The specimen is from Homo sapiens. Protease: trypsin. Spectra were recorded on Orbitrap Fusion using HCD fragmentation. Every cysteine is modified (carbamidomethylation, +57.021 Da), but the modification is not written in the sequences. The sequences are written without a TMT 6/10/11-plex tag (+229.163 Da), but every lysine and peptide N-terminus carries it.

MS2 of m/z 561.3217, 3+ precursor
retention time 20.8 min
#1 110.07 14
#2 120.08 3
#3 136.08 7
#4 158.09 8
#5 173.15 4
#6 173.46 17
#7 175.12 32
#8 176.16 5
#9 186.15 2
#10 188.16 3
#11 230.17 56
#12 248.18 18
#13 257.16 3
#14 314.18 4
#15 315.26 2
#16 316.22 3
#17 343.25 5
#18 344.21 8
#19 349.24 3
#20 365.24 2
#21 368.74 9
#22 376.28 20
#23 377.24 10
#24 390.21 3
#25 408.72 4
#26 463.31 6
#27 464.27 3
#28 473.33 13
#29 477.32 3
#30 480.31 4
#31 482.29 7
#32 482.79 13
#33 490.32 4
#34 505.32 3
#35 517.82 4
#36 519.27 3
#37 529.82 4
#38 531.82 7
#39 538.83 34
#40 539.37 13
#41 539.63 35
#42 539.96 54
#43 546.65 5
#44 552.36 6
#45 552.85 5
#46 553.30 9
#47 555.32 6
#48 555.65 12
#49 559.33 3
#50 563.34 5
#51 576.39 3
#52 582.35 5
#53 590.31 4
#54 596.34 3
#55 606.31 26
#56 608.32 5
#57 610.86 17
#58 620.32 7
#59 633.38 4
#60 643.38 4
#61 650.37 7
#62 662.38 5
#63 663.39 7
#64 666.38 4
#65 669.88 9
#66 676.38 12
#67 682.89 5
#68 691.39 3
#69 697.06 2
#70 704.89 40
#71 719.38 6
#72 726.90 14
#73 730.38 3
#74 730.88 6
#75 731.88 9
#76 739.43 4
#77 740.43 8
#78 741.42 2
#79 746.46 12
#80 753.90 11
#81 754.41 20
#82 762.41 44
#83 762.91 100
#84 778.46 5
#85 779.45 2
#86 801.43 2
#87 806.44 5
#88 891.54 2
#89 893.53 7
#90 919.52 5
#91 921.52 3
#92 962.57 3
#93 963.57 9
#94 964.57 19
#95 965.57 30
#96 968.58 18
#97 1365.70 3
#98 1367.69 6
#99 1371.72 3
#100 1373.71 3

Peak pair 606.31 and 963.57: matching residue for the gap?
The two peaks differ by 357.26; this matches lysine (K) with a TMT 6/10/11-plex tag, residue mass 357.26.

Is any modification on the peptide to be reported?
No reportable modification.

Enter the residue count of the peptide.
A total of 11 residues.

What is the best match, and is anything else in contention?
NFDKVTGMGVR
Conf.: 99%
Runners-up: n/a

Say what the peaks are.
intact tag = 230.17; b9^2 = 704.89; y8^2 = 538.83; y1 = 175.12; b3 = 606.31; b7^2 = 610.86; precursor-NH3^3 = 555.65; b8^2 = 676.38; b4 = 963.57; y10^2 = 669.88; b1 = 344.21; y1-NH3 = 158.09; y6 = 620.32; b4^2 = 482.29; b5^2 = 531.82; y7 = 719.38; precursor-H2O^3 = 555.32; b6^2 = 582.35; y8-H2O^2 = 529.82; y3-NH3 = 314.18; y5 = 519.27; immonium F = 120.08; y9^2 = 596.34; a1 = 316.22; y2-NH3 = 257.16

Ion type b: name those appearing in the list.
b1, b3, b4, b5, b6, b7, b8 and b9.

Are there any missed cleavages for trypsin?
No cut occurred after K4, so the count is 1.

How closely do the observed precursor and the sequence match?
Calculation gives m/z 561.3202, hence an error of +2.7 ppm.